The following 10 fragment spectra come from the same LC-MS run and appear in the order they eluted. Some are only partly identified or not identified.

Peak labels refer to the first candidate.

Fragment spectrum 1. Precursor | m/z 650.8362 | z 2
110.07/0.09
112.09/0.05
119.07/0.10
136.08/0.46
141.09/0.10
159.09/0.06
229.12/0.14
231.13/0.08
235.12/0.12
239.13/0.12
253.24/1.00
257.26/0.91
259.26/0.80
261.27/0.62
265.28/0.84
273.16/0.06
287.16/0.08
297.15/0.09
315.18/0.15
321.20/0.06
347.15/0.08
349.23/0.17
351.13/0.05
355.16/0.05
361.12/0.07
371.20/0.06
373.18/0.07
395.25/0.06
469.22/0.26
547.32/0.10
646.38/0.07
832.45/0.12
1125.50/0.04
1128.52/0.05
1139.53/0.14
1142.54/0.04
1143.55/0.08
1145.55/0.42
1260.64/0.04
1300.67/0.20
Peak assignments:
- y3 +YMR, 469.22
- b2 +[TMTpro]-QN, 547.32
- b3 +V, 646.38
- b5 +AD, 832.45
- prec, 1300.67
- imm. R-NH3, 112.09
- imm. Y, 136.08
Peptide: [TMTpro]-QNVADYMR (prob. 0.25); else another sequence or form (prob. 0.75)

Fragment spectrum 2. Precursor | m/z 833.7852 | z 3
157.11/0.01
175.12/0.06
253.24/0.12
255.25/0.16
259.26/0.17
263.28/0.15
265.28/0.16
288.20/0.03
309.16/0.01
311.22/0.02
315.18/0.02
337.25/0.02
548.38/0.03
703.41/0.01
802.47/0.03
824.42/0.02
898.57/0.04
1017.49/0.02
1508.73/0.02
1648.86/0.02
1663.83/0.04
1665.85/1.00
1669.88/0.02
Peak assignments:
- y2 +PK[TMTpro], 548.38
- y6, 898.57
- b4, 703.41
- b5 +V, 802.47
Peptide: [TMTpro]-NVGQVNEQDGGAQPGPVPK[TMTpro] (prob. 0.60); else another sequence or form (prob. 0.40)

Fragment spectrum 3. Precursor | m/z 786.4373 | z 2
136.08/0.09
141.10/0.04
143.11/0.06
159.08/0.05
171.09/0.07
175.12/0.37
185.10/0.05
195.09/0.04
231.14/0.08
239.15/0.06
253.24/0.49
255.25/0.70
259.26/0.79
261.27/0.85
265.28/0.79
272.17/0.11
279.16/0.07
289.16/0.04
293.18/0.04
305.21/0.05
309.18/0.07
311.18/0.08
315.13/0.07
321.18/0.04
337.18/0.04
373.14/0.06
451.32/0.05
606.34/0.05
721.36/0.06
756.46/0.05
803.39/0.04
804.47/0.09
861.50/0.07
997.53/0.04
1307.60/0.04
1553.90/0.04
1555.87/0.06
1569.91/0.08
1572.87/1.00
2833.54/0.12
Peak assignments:
- y1 +R, 175.12
- y2 +P, 272.17
- b5, 804.47
- b6 +G, 861.50
- tag ion, 305.21
Peptide: [TMTpro]-SEAVLGLNPDPR (prob. 0.35); else another sequence or form (prob. 0.65)

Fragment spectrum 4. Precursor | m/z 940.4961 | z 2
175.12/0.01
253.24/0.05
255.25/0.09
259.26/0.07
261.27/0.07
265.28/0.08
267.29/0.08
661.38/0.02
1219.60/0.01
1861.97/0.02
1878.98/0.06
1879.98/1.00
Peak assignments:
- y1 +R, 175.12
- y11, 1219.60
- b4, 661.38
- prec, 1879.98
Peptide: [TMTpro]-GDLAPNFEANTTIGR (prob. 0.60); else another sequence or form (prob. 0.40)

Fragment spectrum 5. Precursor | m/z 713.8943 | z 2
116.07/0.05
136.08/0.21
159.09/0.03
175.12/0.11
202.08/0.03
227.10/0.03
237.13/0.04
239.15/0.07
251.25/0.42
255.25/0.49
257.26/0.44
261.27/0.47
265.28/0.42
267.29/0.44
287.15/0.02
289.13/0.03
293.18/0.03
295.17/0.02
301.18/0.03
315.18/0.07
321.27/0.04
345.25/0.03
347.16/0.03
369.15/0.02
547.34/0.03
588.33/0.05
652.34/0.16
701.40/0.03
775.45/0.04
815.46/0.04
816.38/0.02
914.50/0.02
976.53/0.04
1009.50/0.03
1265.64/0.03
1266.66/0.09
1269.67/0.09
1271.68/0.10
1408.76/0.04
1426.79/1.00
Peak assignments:
- y1 +R, 175.12
- y5, 652.34
- y8 +ELD, 1009.50
- b2 +[TMTpro]-LE, 547.34
- b4 +LD, 775.45
- b6 +SN, 976.53
- prec, 1426.79
- imm. Y, 136.08
Peptide: [TMTpro]-LELDSNLYR (prob. 0.70); else another sequence or form (prob. 0.30)

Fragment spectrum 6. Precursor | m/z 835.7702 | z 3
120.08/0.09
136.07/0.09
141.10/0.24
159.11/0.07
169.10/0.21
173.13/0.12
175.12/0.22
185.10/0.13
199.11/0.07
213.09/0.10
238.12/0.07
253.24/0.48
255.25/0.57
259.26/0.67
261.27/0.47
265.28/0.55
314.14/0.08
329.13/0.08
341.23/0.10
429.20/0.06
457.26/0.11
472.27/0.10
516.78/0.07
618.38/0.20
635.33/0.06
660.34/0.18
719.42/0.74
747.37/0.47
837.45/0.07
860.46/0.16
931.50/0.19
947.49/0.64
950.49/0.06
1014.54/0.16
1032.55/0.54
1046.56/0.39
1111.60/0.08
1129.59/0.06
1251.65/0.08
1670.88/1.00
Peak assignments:
- y1 +R, 175.12
- y6, 660.34
- y7 +S, 747.37
- y8 +L, 860.46
- y9 +S, 947.49
- y10 +V, 1046.56
- b3 +[TMTpro]-LEA, 618.38
- b4 +T, 719.42
- b6 +PD, 931.50
- b7 +T, 1032.55
- b7-H2O, 1014.54
- b8-H2O, 1111.60
- internal-PD, 213.09
- internal-PAC[Carbamidomethyl], 329.13
Peptide: [TMTpro]-LEATPDTPAC[Carbamidomethyl]VVSLSGNQSVR (prob. 0.99)
Molecular formula: C99[13C]7H178N28[15N]2O37S
Theoretical neutral mass: 2504.2865 Da
Cleavages seen: 10 of 20
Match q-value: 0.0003

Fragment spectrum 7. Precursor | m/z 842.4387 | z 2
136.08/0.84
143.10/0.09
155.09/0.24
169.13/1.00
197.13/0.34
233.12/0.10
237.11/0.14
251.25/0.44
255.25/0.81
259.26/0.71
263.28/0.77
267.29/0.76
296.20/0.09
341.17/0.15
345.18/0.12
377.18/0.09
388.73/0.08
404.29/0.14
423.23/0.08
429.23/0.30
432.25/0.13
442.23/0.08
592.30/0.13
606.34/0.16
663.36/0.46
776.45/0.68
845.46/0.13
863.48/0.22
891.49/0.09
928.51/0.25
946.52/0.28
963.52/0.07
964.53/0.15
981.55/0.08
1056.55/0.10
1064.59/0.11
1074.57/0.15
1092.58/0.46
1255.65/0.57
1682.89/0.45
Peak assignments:
- y4, 429.23
- y5 +Y, 592.30
- b1 +[TMTpro]-V, 404.29
- b3 +SD, 606.34
- b4 +G, 663.36
- b5 +I, 776.45
- b6 +S, 863.48
- b7 +T, 964.53
- b8 +Q, 1092.58
- b9 +Y, 1255.65
- b6-H2O, 845.46
- b7-H2O, 946.52
- b8-H2O, 1074.57
- a8, 1064.59
- internal-PVV, 296.20
- imm. Y, 136.08
Peptide: [TMTpro]-VSDGISTQYPVVD (prob. 0.99)
Molecular formula: C68[13C]7H119N15[15N]2O26
Theoretical neutral mass: 1682.8688 Da
Cleavages seen: 8 of 12
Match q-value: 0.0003

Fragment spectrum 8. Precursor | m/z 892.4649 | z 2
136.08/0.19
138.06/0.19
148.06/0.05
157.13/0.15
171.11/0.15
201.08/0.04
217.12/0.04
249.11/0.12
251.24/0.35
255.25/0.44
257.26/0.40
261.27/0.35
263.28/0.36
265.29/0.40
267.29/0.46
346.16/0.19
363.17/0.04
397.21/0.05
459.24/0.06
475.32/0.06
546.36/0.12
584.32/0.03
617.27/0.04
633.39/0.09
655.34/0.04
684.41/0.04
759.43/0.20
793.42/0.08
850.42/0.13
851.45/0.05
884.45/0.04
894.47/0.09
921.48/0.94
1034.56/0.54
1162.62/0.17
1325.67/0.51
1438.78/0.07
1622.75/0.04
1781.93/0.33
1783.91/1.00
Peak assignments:
- y1 +E, 148.06
- y2 +T, 249.11
- y3 +P, 346.16
- y4 +I, 459.24
- b2 +[TMTpro]-VA, 475.32
- b3 +A, 546.36
- b4 +S, 633.39
- b5 +C[Carbamidomethyl], 793.42
- b6 +G, 850.42
- b7 +A, 921.48
- b8 +I, 1034.56
- b9 +Q, 1162.62
- b10 +Y, 1325.67
- b11 +I, 1438.78
- prec, 1783.91
- imm. Y, 136.08
Peptide: [TMTpro]-VAASC[Carbamidomethyl]GAIQYIPTE (prob. 0.99)
Molecular formula: C72[13C]7H127N17[15N]2O25S
Theoretical neutral mass: 1782.9147 Da
Cleavages seen: 12 of 13
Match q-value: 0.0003
Protein: Eukaryotic translation initiation factor 3 subunit M (Eif3m, G3GZB1)

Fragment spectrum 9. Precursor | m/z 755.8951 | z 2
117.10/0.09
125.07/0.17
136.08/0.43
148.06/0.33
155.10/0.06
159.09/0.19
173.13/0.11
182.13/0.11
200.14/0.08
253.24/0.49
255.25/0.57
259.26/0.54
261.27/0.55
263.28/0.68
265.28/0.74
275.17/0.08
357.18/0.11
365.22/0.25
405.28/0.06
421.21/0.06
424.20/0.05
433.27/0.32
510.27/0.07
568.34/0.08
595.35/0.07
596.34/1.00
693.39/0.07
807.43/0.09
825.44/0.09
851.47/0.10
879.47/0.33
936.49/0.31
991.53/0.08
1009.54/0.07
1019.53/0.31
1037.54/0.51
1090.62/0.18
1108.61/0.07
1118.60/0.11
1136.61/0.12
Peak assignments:
- y1 +E, 148.06
- b1 +[TMTpro]-Q, 433.27
- b2 +Y, 596.34
- b3 +P, 693.39
- b4 +W, 879.47
- b5 +G, 936.49
- b6 +T, 1037.54
- b7 +V, 1136.61
- y3-H2O, 357.18
- b6-H2O, 1019.53
- b7-H2O, 1118.60
- a1, 405.28
- a2, 568.34
- a4, 851.47
- a6, 1009.54
- a7, 1108.61
- imm. Y, 136.08
Peptide: [TMTpro]-QYPWGTVQVE (prob. 0.99)
Molecular formula: C64[13C]7H104N14[15N]2O20
Theoretical neutral mass: 1509.7788 Da
Cleavages seen: 8 of 9
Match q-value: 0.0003

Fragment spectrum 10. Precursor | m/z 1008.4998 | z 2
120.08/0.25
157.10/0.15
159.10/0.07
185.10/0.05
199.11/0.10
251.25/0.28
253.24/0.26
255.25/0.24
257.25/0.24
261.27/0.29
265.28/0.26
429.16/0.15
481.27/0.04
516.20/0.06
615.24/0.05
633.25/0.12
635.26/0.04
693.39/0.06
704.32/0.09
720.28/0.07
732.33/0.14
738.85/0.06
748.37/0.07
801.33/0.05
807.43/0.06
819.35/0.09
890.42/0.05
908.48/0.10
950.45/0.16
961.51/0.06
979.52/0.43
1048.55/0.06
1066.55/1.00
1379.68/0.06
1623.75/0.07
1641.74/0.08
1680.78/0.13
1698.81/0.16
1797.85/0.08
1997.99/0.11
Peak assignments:
- y9, 950.45
- b4, 693.39
- b5 +N, 807.43
- b6 +T, 908.48
- b7 +A, 979.52
- b8 +S, 1066.55
- b11 +PES, 1379.68
- b14 +DFG, 1698.81
- b15 +V, 1797.85
- b7-H2O, 961.51
- b8-H2O, 1048.55
- b13-H2O, 1623.75
- b14-H2O, 1680.78
- internal-GV, 157.10
- internal-PESD, 429.16
- internal-PESDFG, 633.25
- imm. F, 120.08
Peptide: [TMTpro]-GPSFNTASPESDFGVSL (prob. 0.99)
Molecular formula: C83[13C]7H135N19[15N]2O31
Theoretical neutral mass: 2014.9808 Da
Cleavages seen: 8 of 16
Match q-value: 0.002

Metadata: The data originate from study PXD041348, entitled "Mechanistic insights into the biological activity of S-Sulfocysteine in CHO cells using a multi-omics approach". The sample was obtained from Cricetulus griseus. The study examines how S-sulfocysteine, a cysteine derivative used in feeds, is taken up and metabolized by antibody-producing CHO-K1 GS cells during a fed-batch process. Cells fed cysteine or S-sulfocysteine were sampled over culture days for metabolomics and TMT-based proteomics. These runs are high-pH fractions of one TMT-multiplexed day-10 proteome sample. Conditions of this sample: run type: fraction series; strain: CHO-K1 GS; material: cells; extract: tryptic peptides, high pH reversed-phase fraction; fraction: fraction 2. Protein cleavage by trypsin. The instrument in this experiment was timsTOF Pro.